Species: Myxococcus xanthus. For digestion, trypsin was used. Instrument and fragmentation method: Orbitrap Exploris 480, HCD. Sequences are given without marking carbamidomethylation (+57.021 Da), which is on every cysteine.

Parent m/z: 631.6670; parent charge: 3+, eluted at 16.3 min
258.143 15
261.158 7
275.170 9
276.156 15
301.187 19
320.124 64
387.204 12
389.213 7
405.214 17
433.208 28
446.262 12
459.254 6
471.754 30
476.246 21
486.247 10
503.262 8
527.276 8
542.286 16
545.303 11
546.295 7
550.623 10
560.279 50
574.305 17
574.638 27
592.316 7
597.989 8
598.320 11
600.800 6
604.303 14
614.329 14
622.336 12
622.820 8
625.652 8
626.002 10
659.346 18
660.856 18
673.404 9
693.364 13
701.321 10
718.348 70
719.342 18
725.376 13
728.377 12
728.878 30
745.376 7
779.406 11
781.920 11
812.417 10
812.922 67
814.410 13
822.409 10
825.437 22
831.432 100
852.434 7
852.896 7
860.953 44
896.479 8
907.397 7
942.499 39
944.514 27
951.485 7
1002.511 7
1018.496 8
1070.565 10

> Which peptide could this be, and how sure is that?
* TAASLEHLQPGDKAELGR (prob. 0.99)

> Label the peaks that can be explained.
471.75: y9++ | 476.25: b9++ | 527.28: y10-NH3++ | 545.30: y5 | 550.62: y15+++ | 574.31: y16+++ | 574.64: y16+++ isotope | 592.32: y11++ | 625.65: p-H2O+++ | 626.00: p-NH3+++ | 660.86: y12++ | 673.40: y6 | 725.38: y13++ | 781.92: y14++ | 822.41: b16-H2O++ | 825.44: y15++ | 831.43: b16++ | 852.43: y16-NH3++ | 860.95: y16++ | 896.48: y17++ | 942.50: y9 | 951.49: b9 | 1070.57: y10
Likely also present: GDFIINQSNQK [z=2] - 275.17: y2 | 320.12: b3 | 389.21: y3 | 433.21: b4 | 546.30: b5 | 604.30: y5 | 718.35: y6 | 944.51: y8